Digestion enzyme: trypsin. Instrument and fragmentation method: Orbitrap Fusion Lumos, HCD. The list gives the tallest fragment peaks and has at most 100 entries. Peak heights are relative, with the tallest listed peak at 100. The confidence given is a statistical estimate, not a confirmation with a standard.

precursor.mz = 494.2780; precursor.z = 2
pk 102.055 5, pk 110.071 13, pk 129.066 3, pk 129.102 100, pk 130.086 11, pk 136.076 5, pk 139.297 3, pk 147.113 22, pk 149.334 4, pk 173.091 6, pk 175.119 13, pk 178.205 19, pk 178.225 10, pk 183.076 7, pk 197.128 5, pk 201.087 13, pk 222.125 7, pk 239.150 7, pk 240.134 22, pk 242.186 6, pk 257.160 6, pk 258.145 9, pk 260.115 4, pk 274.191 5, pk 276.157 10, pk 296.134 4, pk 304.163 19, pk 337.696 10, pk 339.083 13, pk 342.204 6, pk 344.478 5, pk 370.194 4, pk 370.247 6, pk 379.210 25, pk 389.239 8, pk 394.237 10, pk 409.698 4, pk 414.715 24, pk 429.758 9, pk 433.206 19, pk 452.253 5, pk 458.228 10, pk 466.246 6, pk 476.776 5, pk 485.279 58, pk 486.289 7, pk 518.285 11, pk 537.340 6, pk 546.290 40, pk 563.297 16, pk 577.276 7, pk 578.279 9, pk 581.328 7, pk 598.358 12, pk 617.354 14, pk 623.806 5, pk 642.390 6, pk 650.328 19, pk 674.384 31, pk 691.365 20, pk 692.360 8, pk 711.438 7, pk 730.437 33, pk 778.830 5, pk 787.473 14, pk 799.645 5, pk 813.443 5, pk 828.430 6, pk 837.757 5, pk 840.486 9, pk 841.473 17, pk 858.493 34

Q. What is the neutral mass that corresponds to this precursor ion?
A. Neutral mass: 986.541 Da; formula: (m/z − 1.00728) × 2.

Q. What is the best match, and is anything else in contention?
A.
  EALKLEER	very strong

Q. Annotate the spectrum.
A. 102.06 is a1, 173.09 is a2, 175.12 is y1, 183.08 is b2-H2O, 201.09 is b2, 304.16 is y2, 337.70 is y5 2+, 394.24 is y6 2+, 429.76 is y7 2+, 433.21 is y3, 485.28 is parent-H2O 2+, 537.34 is b5-H2O, 546.29 is y4, 674.38 is y5, 787.47 is y6, 813.44 is b7, 841.47 is y7-NH3

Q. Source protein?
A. Complement C3 (C3, I2CT48), residues 1592 to 1599.

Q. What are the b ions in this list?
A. b2 and b7.

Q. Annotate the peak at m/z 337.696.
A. m/z 337.696 is assigned as y5 2+, that is, the last 5 residues (KLEER), charge 2+.